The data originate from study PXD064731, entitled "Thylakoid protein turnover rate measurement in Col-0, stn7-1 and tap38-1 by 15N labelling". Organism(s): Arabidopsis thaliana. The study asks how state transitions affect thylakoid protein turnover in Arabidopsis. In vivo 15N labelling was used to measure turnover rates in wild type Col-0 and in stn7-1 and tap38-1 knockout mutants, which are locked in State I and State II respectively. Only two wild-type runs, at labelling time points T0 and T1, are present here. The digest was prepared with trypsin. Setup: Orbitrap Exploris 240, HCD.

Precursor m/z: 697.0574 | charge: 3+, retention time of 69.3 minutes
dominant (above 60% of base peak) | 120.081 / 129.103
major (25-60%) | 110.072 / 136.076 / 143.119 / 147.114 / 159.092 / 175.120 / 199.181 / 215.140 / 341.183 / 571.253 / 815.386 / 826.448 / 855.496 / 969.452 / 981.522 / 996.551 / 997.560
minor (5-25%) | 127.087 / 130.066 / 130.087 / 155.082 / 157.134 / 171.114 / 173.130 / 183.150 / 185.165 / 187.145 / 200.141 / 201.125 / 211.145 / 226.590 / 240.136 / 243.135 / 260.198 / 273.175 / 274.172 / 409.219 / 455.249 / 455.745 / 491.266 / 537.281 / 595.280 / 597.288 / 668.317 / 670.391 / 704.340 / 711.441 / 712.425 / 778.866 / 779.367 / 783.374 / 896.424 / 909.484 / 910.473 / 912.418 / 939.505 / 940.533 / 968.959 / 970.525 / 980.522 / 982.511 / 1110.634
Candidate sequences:
#1 VQRPGIEEAIGLDFYLIR (prob. 90%)
Modifications: none | Molecular formula: C96H153N25O27 | Monoisotopic mass: 2088.1368 Da | Intensity explained: 22% | Residues whose order the peaks leave open: V1-E8, G11-L12, D13-I17
Ions assigned: 120.081 -> immonium F, 136.076 -> immonium Y, 996.551 -> y8+, 175.120 -> y1+, 826.448 -> y6+, 980.522 -> b9+, 200.141 -> a2+, 909.484 -> b8+, 455.249 -> b8++, 597.288 -> internal-PGIEEA